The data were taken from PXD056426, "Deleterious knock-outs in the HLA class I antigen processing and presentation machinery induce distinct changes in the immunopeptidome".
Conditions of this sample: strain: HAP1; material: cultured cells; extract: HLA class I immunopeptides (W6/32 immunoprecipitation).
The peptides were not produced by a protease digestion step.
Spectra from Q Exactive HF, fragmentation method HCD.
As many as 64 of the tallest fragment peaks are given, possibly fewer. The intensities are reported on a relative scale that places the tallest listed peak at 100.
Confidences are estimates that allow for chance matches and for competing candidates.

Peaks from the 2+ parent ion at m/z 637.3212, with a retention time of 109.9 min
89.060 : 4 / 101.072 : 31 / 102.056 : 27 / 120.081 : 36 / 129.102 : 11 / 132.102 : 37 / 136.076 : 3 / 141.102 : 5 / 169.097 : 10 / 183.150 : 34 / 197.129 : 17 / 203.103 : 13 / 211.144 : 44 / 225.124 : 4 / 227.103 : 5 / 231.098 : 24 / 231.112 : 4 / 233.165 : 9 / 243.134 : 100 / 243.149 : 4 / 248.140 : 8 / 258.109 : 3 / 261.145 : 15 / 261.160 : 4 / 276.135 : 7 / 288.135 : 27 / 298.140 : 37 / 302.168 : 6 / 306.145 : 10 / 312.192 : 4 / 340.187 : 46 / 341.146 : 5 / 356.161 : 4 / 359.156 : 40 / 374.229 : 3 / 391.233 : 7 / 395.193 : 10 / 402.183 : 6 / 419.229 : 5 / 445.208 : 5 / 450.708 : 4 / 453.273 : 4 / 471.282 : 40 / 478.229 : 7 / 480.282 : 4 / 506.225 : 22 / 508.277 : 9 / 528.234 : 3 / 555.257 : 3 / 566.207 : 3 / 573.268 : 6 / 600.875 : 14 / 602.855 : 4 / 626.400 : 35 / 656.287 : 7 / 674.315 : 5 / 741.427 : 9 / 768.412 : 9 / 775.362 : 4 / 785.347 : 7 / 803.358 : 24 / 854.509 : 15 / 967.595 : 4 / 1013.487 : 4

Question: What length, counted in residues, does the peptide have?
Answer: Its length is 11 residues.

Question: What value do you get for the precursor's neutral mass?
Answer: 1272.628 Da, from (m/z − 1.00728) × 2.

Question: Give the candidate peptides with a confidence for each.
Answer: TEQFPAEPLEL - very high

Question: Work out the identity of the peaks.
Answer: y(1) 132.102, y(2) 261.145, y(3) 374.229, y(4) 471.282, y(7) 768.412, b(2) 231.098, b(3) 359.156, b(4) 506.225, b(6) 674.315, b(7) 803.358, b(9) 1013.487, y(2)-H2O 243.134, y(4)-H2O 453.273, b(3)-H2O 341.146, b(7)-H2O 785.347, a(2) 203.103, a(4) 478.229, a(7) 775.362, int(PA-CO) 141.102, int(PA) 169.097, int(PL-CO) 183.150, int(PL) 211.144, int(EP) 227.103, int(QF-CO) 248.140, int(EQ) 258.109, int(QF) 276.135, int(PAE) 298.140, int(EPL) 340.187, int(PAEP) 395.193, int(FPAE) 445.208, int(PAEPL) 508.277, imm. Q 101.072, imm. E 102.056, imm. F 120.081

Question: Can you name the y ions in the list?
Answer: y1, y2, y3, y4 and y7.

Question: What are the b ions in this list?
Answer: b2, b3, b4, b6, b7 and b9.